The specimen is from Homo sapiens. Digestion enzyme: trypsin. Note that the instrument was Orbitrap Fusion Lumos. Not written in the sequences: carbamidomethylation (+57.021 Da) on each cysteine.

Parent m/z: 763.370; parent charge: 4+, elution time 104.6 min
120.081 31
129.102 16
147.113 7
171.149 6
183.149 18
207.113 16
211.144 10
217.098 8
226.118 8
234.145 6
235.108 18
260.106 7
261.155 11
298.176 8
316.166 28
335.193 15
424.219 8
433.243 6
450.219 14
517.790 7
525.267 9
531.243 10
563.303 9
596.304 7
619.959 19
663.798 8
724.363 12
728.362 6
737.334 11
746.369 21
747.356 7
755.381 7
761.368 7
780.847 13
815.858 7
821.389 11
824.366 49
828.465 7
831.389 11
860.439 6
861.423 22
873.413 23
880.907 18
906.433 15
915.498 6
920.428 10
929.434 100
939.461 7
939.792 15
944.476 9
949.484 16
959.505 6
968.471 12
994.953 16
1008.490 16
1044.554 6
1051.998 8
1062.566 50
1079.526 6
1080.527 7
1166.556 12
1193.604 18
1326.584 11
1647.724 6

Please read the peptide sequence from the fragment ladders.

Precursor (4+) at m/z 763.370: neutral mass 3049.451 Da.

y series, reading in from the C-terminus, initial value water plus a proton (19.018):
y1 147.113: +128.095 = K
y2 261.155: +114.042 = N
y3 424.219: +163.064 = Y
y4 525.267: +101.048 = T
y5 596.304: +71.037 = A
y6 724.363: +128.059 = Q
y7 861.423: +137.060 = H
y8 1008.490: +147.067 = F
y9 1079.526: +71.036 = A
y10 1166.556: +87.030 = S
y11 1326.584: +160.028 = C(+57.02)
y ion 1647.724: +321.140 = an unread stretch
From the final y ion to the whole peptide (MH+): 1402.73 = an unread stretch

Reading the b ions from the N-terminus, with a proton (1.007) as the start:
b2 235.108: +234.101 = a gap, perhaps A + Y, or F + S, or H + P
b4 433.243: +198.135 = a gap consistent with V + V
b ion 821.389: +388.146 = an unread stretch
b ion 949.484: +128.095 = K
b ion 1062.566: +113.082 = L/I
b ion 1193.604: +131.038 = M

The complement of y 1647.724 lies 210.14 from b 1193.604: a gap, perhaps L/I + P

From these steps alone: <234.101><198.135><388.146>KLM<210.14><321.140>CSAFHQATYNK. Read L as L or I.

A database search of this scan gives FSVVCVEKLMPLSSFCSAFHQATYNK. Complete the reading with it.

234.101 Da is FS, whose residues add up to 234.100.
198.135 Da is VV, whose residues add up to 198.137.
388.146 Da is C(+57.02)VE, whose residues add up to 388.142.
210.14 Da is PL, whose residues add up to 210.137.
321.140 Da is SSF, whose residues add up to 321.132.
Calculated mass 3049.450 Da; observed 3049.451 Da.

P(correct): 0.99
Peak annotations: immonium F 120.081 | y1-H2O 129.102 | y1 147.113 | internal PL-CO 183.149 | a2 207.113 | internal PL 211.144 | b2-H2O 217.098 | b2 235.108 | internal VC 260.106 | y2 261.155 | internal PLS 298.176 | b3-H2O 316.166 | y3 424.219 | b4 433.243 | y4 525.267 | y5 596.304 | y16^3+ 619.959 | y11^2+ 663.798 | y6 724.363 | y12^2+ 737.334 | y13^2+ 780.847 | y14-NH3^2+ 815.858 | b7 821.389 | y14^2+ 824.366 | y7 861.423 | y22^3+ 873.413 | y15^2+ 880.907 | y23^3+ 906.433 | y16-H2O^2+ 920.428 | y16^2+ 929.434 | y24^3+ 939.461 | y24^3+ isotope 939.792 | b8 949.484 | y25^3+ 968.471 | y17^2+ 994.953 | y8 1008.490 | b9-H2O 1044.554 | b9 1062.566 | y9 1079.526 | y9 isotope 1080.527 | y10 1166.556 | b10 1193.604 | y11 1326.584 | y14 1647.724